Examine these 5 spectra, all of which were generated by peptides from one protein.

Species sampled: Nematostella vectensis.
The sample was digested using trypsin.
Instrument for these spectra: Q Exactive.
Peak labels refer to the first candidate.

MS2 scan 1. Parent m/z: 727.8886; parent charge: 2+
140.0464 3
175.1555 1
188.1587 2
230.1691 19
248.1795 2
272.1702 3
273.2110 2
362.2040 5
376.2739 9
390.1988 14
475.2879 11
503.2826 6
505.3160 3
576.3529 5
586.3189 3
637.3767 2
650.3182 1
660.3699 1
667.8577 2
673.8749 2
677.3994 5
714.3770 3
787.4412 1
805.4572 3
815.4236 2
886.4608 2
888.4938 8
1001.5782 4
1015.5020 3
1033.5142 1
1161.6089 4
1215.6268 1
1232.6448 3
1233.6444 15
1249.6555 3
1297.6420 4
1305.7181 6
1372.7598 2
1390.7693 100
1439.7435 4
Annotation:
376.2739 y1
505.3160 y2
576.3529 y3
677.3994 y4
805.4572 y5
390.1988 b1
503.2826 b2
650.3182 b3
660.3699 y4-NH3
787.4412 y5-H2O
888.4938 y6-CH4SO
1001.5782 y7-CH4SO
586.3189 b3-CH4SO
714.3770 b4-CH4SO
815.4236 b5-CH4SO
886.4608 b6-CH4SO
1015.5020 b7-CH4SO
362.2040 a1
475.2879 a2
230.1691 whole tag
Sequence: [TMT6plex]-C[Carbamidomethyl]IM[Oxidation]QTAEK[TMT6plex]
Confidence in the match: high

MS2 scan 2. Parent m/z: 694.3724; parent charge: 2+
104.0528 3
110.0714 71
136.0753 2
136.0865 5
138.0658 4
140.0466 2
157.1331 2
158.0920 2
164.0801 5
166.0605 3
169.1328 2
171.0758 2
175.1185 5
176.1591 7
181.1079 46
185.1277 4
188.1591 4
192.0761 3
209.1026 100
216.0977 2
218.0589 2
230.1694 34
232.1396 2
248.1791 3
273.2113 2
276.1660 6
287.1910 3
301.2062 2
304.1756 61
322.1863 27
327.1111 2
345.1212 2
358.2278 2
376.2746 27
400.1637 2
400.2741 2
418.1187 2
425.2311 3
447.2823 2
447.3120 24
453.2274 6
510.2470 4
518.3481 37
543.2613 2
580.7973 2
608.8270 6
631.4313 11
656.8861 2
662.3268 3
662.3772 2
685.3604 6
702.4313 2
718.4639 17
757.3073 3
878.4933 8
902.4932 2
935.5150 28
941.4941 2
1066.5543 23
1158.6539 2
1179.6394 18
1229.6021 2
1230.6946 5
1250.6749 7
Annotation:
376.2746 y1
447.3120 y2
518.3481 y3
631.4313 y4
718.4639 y5
878.4933 y6
935.5150 y7
1066.5543 y8
1179.6394 y9
1250.6749 y10
209.1026 b2
322.1863 b3
453.2274 b4
510.2470 b5
757.3073 b7
304.1756 b3-H2O
181.1079 a2
425.2311 a4
685.3604 p-H2O^2
157.1331 internal AL-CO
185.1277 internal AL
218.0589 internal GC[Carbamidomethyl]
104.0528 imm(M)
110.0714 imm(H)
230.1694 whole tag
Sequence: HALMGC[Carbamidomethyl]SIAAK[TMT6plex]
Confidence in the match: high

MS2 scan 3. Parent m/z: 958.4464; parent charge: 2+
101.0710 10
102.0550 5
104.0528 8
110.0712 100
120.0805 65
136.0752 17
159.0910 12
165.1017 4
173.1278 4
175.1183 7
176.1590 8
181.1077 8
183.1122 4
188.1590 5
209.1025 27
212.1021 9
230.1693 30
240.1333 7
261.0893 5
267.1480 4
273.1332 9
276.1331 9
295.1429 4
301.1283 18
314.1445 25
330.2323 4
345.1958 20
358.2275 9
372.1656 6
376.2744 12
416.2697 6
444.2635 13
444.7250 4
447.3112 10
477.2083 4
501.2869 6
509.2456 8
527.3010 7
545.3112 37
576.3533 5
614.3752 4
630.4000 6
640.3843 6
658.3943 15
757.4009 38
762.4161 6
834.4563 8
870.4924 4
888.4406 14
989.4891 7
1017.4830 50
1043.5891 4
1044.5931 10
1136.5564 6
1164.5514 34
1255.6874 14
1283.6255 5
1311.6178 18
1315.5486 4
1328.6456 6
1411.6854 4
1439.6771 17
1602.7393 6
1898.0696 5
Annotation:
314.1445 y3
477.2083 y4
358.2275 b1
757.4009 b5
888.4406 b6
1017.4830 b7
1164.5514 b8
1311.6178 b9
1439.6771 b10
1602.7393 b11
330.2323 a1
989.4891 a7
1136.5564 a8
1283.6255 a9
1411.6854 a10
181.1077 internal HA-CO
209.1025 internal HA
261.0893 internal ME
267.1480 internal FF-CO
273.1332 internal YH-CO
276.1331 internal FQ
295.1429 internal FF
301.1283 internal YH
372.1656 internal YHA
101.0710 imm(Q)
102.0550 imm(E)
104.0528 imm(M)
110.0712 imm(H)
120.0805 imm(F)
136.0752 imm(Y)
230.1693 whole tag
Sequence: [TMT6plex]-QGNLDMEFFQYHAS
Confidence in the match: high

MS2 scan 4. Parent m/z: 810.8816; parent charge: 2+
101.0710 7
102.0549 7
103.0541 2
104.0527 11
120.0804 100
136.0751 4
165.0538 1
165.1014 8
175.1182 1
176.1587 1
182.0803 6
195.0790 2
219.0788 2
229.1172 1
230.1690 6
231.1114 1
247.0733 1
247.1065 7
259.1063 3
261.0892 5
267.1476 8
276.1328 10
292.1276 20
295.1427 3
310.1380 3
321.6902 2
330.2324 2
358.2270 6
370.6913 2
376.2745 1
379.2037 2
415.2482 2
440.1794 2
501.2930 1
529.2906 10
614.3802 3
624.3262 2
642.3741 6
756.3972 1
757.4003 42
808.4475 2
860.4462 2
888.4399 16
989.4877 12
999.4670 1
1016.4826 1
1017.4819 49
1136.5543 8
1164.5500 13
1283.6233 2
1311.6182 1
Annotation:
182.0803 y1
310.1380 y2
358.2270 b1
415.2482 b2
529.2906 b3
642.3741 b4
757.4003 b5
888.4399 b6
1017.4819 b7
1164.5500 b8
1311.6182 b9
292.1276 y2-H2O
440.1794 y3-NH3
999.4670 b7-H2O
330.2324 a1
501.2930 a3
614.3802 a4
860.4462 a6
989.4877 a7
1136.5543 a8
1283.6233 a9
219.0788 internal DM-CO
229.1172 internal LD
247.0733 internal DM
261.0892 internal ME
267.1476 internal FF-CO
276.1328 internal FQ
295.1427 internal FF
101.0710 imm(Q)
102.0549 imm(E)
104.0527 imm(M)
120.0804 imm(F)
136.0751 imm(Y)
230.1690 whole tag
Sequence: [TMT6plex]-QGNLDMEFFQY
Confidence in the match: high

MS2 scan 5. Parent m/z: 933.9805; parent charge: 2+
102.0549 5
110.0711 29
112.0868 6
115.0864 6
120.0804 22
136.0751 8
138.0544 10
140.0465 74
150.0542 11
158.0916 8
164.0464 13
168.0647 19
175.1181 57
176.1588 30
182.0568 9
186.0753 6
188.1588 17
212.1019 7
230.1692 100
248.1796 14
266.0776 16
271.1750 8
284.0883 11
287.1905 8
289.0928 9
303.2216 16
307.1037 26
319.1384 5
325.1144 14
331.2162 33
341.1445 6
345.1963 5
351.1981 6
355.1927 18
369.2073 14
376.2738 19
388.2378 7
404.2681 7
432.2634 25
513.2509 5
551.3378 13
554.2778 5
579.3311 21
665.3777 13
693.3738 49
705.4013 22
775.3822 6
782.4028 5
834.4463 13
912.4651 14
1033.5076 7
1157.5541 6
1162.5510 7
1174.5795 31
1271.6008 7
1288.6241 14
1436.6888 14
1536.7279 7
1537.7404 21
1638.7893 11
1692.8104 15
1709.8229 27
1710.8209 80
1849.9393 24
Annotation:
175.1181 y1
705.4013 y6
834.4463 y7
1174.5795 y10
1288.6241 y11
1536.7279 y13
331.2162 b1
432.2634 b2
579.3311 b3
693.3738 b4
1033.5076 b7
1162.5510 b8
158.0916 y1-NH3
271.1750 y2-NH3
1157.5541 y10-NH3
1271.6008 y11-NH3
303.2216 a1
404.2681 a2
551.3378 a3
665.3777 a4
319.1384 internal GNF
341.1445 internal PNE
102.0549 imm(E)
112.0868 imm(R-NH3)
120.0804 imm(F)
230.1692 whole tag
Sequence: [TMT6plex]-TTFNPNEEGNFVLR
Confidence in the match: high

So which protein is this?
Uncharacterized protein (NEMVEDRAFT_v1g243450, A7S7W7).

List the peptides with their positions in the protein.
CIMQTAEK (199-206), HALMGCSIAAK (208-218), QGNLDMEFFQY (418-428), QGNLDMEFFQYHAS (418-431), TTFNPNEEGNFVLR (460-473).

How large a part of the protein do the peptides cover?
They cover 47 of 678 residues (7%).